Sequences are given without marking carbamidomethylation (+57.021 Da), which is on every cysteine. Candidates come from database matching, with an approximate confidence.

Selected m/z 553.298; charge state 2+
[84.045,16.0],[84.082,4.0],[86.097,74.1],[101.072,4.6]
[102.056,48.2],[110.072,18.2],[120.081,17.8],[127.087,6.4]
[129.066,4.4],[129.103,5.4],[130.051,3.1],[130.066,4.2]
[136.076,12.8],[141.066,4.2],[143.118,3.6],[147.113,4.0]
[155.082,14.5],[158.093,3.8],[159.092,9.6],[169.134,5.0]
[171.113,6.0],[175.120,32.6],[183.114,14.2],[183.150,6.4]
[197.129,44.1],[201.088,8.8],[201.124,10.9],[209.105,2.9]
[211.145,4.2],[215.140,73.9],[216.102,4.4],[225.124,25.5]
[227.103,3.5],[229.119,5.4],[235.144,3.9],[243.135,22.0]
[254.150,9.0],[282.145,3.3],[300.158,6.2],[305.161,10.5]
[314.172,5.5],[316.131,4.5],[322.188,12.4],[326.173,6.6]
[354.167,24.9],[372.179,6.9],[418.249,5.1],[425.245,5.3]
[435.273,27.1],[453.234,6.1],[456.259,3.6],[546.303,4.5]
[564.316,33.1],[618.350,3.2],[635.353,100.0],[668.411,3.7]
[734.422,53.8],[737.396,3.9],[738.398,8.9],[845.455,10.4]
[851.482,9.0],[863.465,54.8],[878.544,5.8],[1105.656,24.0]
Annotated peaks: 84.05 -> Imm-E-H2O; 86.10 -> Imm-L/I; 102.06 -> a1; 120.08 -> Imm-F; 143.12 -> internal VA-CO; 158.09 -> y1-NH3; 171.11 -> internal VA; 175.12 -> y1; 201.09 -> internal AE; 201.12 -> internal EV-CO; 215.14 -> a2; 225.12 -> b2-H2O; 229.12 -> internal EV; 243.14 -> b2; 282.15 -> internal EVA-H2O; 300.16 -> internal EVA; 305.16 -> y2-NH3; 314.17 -> internal AEL; 322.19 -> y2; 354.17 -> b3-H2O; 372.18 -> b3; 418.25 -> y3-NH3; 435.27 -> y3; 453.23 -> b4-H2O; 546.30 -> y4-H2O; 564.32 -> y4; 635.35 -> y5; 734.42 -> y6; 845.46 -> y7-H2O; 863.47 -> y7
Candidate: ELEVAELFR (0.99)
Modified residues: none
Intensity explained: 72%
Cleavages seen: 7 of 8
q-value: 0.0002
Source protein: Polyketide synthase PksJ (pksJ, A0ABY3Z081)
Residues: 72-80
Species: Streptomyces rimosus
Observed mass: 1104.581 Da
Order not fixed by the main ion series: E1-L2

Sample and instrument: Species sampled: Streptomyces rimosus subsp. rimosus. Experimental condition: material: cells. Peptides were generated by digestion with trypsin. Spectra from Q Exactive HF. The software merged each recognised isotope cluster into one peak at charge 1.